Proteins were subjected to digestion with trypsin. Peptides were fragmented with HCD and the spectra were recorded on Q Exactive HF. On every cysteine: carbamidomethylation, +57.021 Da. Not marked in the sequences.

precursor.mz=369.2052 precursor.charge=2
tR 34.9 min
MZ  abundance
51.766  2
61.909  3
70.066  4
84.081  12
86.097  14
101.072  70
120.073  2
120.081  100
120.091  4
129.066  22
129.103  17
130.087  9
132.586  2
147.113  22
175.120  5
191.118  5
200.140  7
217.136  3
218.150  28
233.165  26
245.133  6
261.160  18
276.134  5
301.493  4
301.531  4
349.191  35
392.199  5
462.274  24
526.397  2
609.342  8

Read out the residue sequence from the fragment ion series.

The precursor appears at m/z 369.2052 with charge 2+; its neutral mass is 736.396 Da.

We read the y series from the C-terminus, starting from water plus a proton (19.018):
y1 147.113: +128.095 = K
y2 218.150: +71.037 = A
y3 349.191: +131.041 = M
y4 462.274: +113.083 = L/I
y5 609.342: +147.068 = F
Going from the last y ion to the whole peptide (MH+): 128.06 = a gap that may be Q, or A + G (this step gives no order)

b series | from N-terminus | start H+ (1.007):
b? 129.066: +128.059 = a gap that may be Q, or A + G (this step gives no order)
b? 276.134: +147.068 = F

Reading, N- to C-terminus: <gap 128.059>FLMAK (unresolved stretches are given as masses). Each L may be isoleucine.

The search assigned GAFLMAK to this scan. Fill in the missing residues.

- GA: calculated 128.059, observed 128.059
The whole peptide comes to 736.394 Da, against 736.396 measured.

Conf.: almost certain
Peak assignments: y(1) +K 147.11, y(2) +A 218.15, y(3) +M 349.19, y(4) +L 462.27, y(5) +F 609.34, b(2) +GA 129.07, b(3) +F 276.13, y(1)-18 129.10, y(1)-17 130.09, y(2)-18 200.14, a(2) 101.07, internal LM-28 217.14, internal FL-28 233.17, internal LM 245.13, internal FL 261.16, internal FLM 392.20, imm. K-17 84.08, imm. L/I 86.10, imm. F 120.08